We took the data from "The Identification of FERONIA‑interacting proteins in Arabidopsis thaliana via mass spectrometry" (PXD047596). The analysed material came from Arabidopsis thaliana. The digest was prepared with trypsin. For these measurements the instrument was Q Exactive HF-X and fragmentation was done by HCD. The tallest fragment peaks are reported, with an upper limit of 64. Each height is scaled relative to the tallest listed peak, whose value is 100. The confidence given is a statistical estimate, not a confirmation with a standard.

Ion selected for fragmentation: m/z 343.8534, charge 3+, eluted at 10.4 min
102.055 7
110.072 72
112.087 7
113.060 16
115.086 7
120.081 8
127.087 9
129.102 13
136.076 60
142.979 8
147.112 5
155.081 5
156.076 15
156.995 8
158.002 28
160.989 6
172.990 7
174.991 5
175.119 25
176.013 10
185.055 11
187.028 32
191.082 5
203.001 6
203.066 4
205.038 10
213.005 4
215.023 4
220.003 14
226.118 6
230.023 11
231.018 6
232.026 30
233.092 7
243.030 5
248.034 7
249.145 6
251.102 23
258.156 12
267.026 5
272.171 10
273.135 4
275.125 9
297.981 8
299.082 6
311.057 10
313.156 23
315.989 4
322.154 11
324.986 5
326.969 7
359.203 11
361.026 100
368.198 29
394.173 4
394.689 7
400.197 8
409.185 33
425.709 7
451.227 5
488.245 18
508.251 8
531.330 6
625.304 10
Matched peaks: y1 = 175.119 | y2 = 272.171 | y3 = 359.203 | y4 = 488.245 | y5 = 625.304 | y5(2+) = 313.156 | y6(2+) = 394.689 | y7(2+) = 451.227 | E immonium = 102.055 | H immonium = 110.072 | R-NH3 immonium = 112.087 | Y immonium = 136.076
Likeliest peptide: KLYHESPR
Certainty: firm
Modified residues: none
Chemical formula: C46H72N14O13
Cleavages seen: 7 of 7
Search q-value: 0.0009